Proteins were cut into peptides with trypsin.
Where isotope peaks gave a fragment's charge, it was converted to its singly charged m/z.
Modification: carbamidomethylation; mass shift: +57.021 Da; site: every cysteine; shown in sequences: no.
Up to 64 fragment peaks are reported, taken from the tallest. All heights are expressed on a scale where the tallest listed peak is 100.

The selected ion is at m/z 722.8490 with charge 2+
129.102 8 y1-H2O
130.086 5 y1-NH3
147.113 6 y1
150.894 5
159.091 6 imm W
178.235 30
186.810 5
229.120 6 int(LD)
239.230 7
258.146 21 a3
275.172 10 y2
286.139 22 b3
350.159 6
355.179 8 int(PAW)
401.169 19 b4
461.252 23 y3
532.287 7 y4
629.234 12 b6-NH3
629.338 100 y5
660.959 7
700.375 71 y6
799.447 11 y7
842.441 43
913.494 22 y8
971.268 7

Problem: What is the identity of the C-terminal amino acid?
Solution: K (lysine).

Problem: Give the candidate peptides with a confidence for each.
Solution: DGLDMNVAPAWQK
P(correct): 0.99
Runners-up: n/a

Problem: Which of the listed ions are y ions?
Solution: y1, y2, y3, y4, y5, y6, y7 and y8.

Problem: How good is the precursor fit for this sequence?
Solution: The calculated m/z equals 722.8481; accordingly, the error equals +1.2 ppm.

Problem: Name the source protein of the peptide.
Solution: furin (Q26489, Spodoptera frugiperda), residues 154 to 166; number of other genes with the same peptide: 4.